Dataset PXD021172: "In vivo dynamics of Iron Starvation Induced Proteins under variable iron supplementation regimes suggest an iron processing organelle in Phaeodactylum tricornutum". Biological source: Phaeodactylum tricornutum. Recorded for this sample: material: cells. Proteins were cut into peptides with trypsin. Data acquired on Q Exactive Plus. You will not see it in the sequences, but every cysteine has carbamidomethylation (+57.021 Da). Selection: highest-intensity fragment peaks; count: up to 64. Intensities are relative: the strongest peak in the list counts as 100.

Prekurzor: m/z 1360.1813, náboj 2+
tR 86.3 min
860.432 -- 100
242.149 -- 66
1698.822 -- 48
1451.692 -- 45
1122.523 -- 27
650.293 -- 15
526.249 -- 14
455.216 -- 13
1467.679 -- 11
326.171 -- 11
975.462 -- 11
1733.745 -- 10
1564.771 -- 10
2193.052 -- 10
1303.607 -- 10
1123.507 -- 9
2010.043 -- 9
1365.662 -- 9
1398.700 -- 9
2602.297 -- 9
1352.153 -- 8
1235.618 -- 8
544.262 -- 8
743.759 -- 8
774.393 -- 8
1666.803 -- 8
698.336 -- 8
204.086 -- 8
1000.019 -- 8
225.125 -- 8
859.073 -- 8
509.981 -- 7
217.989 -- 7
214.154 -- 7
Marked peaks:
650.293,y6
860.432,y8 +PL
975.462,y9 +D
1122.523,y10 +F
1235.618,y11 +I
1451.692,y13 +SE
1564.771,y14 +L
242.149,b2 +LQ
225.125,b2-NH3
214.154,a2
326.171,int PVE
455.216,int PVEE
526.249,int PVEEA
Matches:
- LQISSPVEEATLSEIFDPLAEDTSK 90%
PTMs: none
Formula: C119H191N27O45
Error: -0.3 ppm
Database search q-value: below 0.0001
Species: Phaeodactylum tricornutum
Precursor neutral mass: 2718.348 Da
Residues the ladder does not order: L1-Q2, I3-T11, S13-E14, P18-L19, A20-K25